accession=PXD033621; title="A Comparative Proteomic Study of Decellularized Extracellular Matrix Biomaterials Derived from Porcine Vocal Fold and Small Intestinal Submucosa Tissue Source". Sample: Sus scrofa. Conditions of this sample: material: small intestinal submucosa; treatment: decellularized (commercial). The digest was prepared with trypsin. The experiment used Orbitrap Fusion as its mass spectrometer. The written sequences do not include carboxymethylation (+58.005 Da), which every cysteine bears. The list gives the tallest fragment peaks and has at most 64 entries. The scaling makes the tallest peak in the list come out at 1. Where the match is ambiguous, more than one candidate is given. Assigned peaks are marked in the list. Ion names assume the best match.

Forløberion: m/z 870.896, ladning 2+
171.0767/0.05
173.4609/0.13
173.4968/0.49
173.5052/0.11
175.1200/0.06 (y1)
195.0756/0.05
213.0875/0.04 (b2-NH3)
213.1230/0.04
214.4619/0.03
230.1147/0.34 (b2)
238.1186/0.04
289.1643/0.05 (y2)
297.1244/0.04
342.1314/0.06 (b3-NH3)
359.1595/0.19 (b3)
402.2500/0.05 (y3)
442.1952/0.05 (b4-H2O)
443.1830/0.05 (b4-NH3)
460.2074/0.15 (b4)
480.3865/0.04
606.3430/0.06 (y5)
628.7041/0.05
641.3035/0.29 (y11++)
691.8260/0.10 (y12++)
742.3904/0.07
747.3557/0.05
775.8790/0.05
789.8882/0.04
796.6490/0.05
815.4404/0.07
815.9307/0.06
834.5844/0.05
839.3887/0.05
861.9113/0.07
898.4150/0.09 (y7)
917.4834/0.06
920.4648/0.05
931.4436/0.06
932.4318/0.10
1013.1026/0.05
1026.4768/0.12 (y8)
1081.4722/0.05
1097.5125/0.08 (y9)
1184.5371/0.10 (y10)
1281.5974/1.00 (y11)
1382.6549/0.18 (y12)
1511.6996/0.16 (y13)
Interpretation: TQETPSAQM[Dioxidation]EGFLNR (confidence 90%)
Formula: C71H113N21O28S
Theoretical neutral mass: 1739.7785 Da
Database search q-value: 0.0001
Precursor neutral mass: 1739.777 Da
Order not fixed by the main ion series: T1-Q2, M9-E10, G11-F12